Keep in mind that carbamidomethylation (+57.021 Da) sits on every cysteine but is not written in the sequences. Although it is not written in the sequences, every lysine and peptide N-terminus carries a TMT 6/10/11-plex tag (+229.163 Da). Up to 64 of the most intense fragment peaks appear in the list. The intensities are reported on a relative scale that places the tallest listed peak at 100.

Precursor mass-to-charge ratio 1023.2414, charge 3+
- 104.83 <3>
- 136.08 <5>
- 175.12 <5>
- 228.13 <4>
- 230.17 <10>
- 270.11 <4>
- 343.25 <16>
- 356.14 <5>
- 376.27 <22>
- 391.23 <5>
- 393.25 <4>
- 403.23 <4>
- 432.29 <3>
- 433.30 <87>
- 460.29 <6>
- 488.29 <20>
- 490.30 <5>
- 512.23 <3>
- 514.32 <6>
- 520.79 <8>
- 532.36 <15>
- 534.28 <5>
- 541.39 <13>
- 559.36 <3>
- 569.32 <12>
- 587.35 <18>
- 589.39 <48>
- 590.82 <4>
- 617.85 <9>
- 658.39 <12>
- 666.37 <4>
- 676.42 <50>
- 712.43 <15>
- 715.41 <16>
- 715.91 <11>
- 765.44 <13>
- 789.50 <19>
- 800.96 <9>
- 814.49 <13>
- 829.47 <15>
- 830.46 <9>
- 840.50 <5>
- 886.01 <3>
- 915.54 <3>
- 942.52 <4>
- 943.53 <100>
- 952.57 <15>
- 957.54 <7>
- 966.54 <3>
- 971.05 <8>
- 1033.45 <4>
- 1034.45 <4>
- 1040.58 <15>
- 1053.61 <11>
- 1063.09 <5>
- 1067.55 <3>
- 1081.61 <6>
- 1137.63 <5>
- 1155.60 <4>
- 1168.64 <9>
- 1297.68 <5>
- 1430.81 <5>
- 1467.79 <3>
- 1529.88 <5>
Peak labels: y1 (376.27); y2 (433.30); y3 (532.36); y4 (589.39); y5 (676.42); y6 (789.50); y7 (952.57); y8 (1081.61); y9 (1168.64); y10 (1297.68); y12 (1467.79); y19++ (1063.09); b1 (343.25); b5 (715.41); b6 (814.49); b7 (943.53); b8 (1040.58); b9 (1137.63); b12 (1430.81); b13 (1529.88); a7 (915.54); internal VAG (228.13); internal PPPV (391.23); internal PPVV (393.25); internal PPPPV (488.29); internal PPPVV (490.30); internal PPPPVV (587.35); Imm-Y (136.08); whole tag (230.17)
Putative IDs:
- IPSSTVEPPPPVVAGLESEYISGVGK (confidence 99%)
Mods: only the fixed ones
Precursor mass error: +4.2 ppm
Intensity explained: 69%
Bonds covered: 19 of 25
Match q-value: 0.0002
Protein: Chemotaxis protein CheW (DQK91_06720, A0A6P1ZIQ1)
Organism: Oceanidesulfovibrio marinus
Observed mass: 3066.702 Da
Order not fixed by the main ion series: P2-T5, P10-V12, G15-L16

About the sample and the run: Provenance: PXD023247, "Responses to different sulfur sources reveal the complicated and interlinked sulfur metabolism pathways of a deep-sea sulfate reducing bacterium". Taxonomy: Oceanidesulfovibrio marinus. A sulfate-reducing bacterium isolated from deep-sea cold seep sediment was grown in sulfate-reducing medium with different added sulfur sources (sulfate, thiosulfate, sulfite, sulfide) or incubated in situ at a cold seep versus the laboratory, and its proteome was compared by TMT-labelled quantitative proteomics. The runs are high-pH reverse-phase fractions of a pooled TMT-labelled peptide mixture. Conditions of this sample: run type: fraction series; strain: CS1; material: cells. Proteolysis: trypsin. Acquisition details: instrument Q Exactive Plus, fragmentation HCD.